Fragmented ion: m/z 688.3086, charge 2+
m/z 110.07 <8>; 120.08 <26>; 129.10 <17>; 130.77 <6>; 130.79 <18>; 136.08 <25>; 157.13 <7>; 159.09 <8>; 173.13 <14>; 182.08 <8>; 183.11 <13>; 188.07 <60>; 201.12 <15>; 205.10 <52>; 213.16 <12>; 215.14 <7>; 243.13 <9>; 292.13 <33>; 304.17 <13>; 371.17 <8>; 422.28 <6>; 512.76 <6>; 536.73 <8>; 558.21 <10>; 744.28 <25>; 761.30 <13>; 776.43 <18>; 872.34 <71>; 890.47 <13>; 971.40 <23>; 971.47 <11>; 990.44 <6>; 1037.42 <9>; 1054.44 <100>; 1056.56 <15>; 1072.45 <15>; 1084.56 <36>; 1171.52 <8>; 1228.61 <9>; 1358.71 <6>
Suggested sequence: HSWM[+15.9949]EGQVTVW
ID confidence: 0.98
Also possible: none
Elemental formula: C62H86N16O18S; Theoretical neutral mass: 1374.6027 Da; Mass error: -0.0 ppm; Backbone bonds with an ion: 6 of 10; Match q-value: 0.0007; Source protein: Zinc finger protein 395 (ZNF395, Q9H8N7); Position in protein: 97-107; Neutral mass: 1374.603 Da; Order taken from the database: H1-M4, E5-G6
What each peak is: 205.10 = y1 | 304.17 = y2 | 558.21 = b4 | 744.28 = b6 | 872.34 = b7 | 971.40 = b8 | 1072.45 = b9 | 536.73 = b9++ | 1171.52 = b10 | 1054.44 = b9-H2O | 173.13 = internal VT-CO | 183.11 = internal VT-H2O | 201.12 = internal VT | 110.07 = H immonium | 159.09 = W immonium

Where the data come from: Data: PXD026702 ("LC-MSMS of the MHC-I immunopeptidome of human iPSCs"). Organism: Homo sapiens. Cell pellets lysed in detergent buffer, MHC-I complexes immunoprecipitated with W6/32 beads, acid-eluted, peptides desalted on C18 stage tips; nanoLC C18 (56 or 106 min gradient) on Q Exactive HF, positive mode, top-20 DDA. Prep note: protease digestion skipped. Instrument | Q Exactive HF.